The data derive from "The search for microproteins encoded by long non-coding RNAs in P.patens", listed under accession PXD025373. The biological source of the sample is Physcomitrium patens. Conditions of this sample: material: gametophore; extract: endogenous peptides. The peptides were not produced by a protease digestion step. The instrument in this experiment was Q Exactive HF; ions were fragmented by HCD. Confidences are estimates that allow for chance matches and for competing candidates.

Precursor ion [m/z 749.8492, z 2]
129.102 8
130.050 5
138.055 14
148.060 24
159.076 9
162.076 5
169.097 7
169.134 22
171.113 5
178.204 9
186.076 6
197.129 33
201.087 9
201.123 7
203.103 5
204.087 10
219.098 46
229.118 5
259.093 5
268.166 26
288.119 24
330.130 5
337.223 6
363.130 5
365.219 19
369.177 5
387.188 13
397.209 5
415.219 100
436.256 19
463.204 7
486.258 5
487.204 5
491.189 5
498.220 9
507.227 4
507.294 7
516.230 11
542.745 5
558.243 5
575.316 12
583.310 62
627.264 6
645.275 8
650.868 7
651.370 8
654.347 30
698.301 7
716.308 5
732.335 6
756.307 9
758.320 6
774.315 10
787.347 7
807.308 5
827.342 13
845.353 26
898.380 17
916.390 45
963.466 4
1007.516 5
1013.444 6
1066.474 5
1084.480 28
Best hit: SAEVEEEAAPAPVAE [very strong]
Formula: C63H99N15O27
Precursor mass error: +0.2 ppm
Backbone bonds with an ion: 12 of 14
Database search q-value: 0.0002
Precursor neutral mass: 1497.684 Da
Residues whose order the peaks leave open: S1-A2, P12-V13
Annotated peaks: 130.050 y1-H2O | 148.060 y1 | 159.076 b2 | 169.097 internal-AP | 169.134 internal-PV-CO | 171.113 internal-VA | 197.129 internal-PV | 201.087 y2-H2O | 201.123 internal-EV-CO | 219.098 y2 | 229.118 internal-EV | 259.093 internal-EE | 268.166 internal-APV | 288.119 b3 | 330.130 internal-EEA | 365.219 internal-PAPV | 369.177 b4-H2O | 387.188 b4 | 397.209 y4-H2O | 415.219 y4 | 436.256 internal-PAPVA | 486.258 y5 | 487.204 internal-EVEE | 498.220 b5-H2O | 516.230 b5 | 583.310 y6 | 627.264 b6-H2O | 645.275 b6 | 654.347 y7 | 756.307 b7-H2O | 774.315 b7 | 827.342 b8-H2O | 845.353 b8 | 898.380 b9-H2O | 916.390 b9 | 1013.444 b10 | 1066.474 b11-H2O | 1084.480 b11